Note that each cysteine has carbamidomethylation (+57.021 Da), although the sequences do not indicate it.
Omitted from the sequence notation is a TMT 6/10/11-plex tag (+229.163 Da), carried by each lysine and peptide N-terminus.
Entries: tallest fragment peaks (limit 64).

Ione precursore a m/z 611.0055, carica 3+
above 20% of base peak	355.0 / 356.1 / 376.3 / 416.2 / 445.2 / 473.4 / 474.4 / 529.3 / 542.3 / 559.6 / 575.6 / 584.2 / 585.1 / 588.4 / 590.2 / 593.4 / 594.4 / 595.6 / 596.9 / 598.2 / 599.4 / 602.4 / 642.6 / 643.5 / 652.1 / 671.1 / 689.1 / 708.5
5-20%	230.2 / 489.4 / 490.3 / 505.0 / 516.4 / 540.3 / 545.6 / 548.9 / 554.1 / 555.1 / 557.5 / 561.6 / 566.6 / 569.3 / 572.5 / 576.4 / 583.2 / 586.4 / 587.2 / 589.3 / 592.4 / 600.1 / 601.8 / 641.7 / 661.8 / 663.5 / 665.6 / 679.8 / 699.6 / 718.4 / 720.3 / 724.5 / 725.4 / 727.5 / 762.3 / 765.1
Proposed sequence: FQVNNDNQLLLQR (confidence 90%)
Modifications: only the fixed ones
Calculated mass: 1829.9951 Da
Error: -0.2 ppm
Explained intensity: 22%
Source protein: Alpha-2-macroglobulin-P (A2m, Q6GQT1)
Location: 1290-1302
Species: Mus musculus
Neutral mass: 1829.995 Da
Fragment matches:
- y3, 416.2
- y4, 529.3
- y5, 642.6
- y9^2, 557.5
- b4, 718.4
- b8^2, 595.6
- b9^2, 652.1
- b10^2, 708.5
- b11^2, 765.1
- b3-H2O or b8-H2O^2, 586.4

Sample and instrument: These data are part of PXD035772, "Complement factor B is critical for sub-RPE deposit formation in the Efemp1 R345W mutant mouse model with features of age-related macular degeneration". The specimen is from Mus musculus. Digestion: trypsin. Spectra from Orbitrap Fusion Lumos, fragmentation method CID. Low-resolution MS/MS; allow 0.5 m/z on fragment masses.